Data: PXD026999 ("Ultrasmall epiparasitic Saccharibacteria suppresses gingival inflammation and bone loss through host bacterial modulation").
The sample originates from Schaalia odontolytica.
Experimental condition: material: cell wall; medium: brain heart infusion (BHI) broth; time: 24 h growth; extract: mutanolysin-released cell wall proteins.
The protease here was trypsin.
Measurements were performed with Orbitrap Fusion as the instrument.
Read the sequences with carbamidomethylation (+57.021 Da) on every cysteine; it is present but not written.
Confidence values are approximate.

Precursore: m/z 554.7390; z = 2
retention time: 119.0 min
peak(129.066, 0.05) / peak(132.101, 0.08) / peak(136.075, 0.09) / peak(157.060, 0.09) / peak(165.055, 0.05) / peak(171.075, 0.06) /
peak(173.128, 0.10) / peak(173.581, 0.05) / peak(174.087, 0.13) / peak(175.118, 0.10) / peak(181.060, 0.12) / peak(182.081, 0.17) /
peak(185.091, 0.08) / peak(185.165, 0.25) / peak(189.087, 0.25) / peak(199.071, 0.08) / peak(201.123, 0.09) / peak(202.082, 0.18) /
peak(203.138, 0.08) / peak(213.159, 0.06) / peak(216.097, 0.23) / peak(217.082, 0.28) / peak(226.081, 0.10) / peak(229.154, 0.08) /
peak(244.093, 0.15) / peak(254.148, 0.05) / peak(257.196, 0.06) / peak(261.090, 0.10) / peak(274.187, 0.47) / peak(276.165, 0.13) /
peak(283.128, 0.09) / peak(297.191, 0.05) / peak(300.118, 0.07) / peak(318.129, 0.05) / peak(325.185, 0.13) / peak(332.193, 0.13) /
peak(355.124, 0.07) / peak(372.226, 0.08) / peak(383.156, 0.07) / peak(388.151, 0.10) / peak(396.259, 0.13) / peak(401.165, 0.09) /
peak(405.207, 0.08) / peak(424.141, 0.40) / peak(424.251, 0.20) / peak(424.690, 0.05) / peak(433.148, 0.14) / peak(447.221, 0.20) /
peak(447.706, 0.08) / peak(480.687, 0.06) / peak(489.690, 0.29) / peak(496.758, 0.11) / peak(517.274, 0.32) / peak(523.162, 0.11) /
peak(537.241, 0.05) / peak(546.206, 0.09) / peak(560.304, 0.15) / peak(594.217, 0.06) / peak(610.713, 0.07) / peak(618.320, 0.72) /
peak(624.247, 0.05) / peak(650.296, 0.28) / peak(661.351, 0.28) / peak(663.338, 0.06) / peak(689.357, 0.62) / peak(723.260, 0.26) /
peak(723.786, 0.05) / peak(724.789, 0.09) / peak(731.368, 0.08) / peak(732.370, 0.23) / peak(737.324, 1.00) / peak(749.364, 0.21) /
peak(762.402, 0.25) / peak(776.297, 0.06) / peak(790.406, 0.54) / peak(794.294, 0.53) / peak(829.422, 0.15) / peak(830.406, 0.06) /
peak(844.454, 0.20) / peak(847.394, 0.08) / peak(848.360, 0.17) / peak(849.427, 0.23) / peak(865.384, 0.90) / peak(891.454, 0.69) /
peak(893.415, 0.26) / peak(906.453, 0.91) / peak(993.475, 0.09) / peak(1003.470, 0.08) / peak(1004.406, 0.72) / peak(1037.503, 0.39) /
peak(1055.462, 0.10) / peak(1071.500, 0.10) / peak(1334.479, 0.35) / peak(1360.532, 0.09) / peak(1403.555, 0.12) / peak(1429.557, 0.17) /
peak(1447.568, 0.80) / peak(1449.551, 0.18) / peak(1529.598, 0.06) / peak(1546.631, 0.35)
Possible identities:
1. NEQSMNETR (confidence 0.99)
Modified residues: none
Calculated monoisotopic mass: 1107.4615 Da
Precursor mass error: +1.8 ppm
Share of listed intensity explained: 16%
Backbone bonds with an ion: 6 of 8
Protein match: Transcription elongation factor GreA (greA, A0A0V8S095)
Protein positions: 54-62
Protein's organism: Schaalia odontolytica
Measured neutral mass: 1107.463 Da
Peak labels:
| m/z | ion |
|---|---|
| 175.12 | y1 |
| 216.10 | a2 |
| 226.08 | b2-H2O |
| 244.09 | b2 |
| 276.17 | y2 |
| 355.12 | b3-NH3 |
| 405.21 | y3 |
| 424.69 | y7-NH3++ |
| 650.30 | y5 |
| 737.32 | y6 |
| 848.36 | y7-NH3 |
| 865.38 | y7 |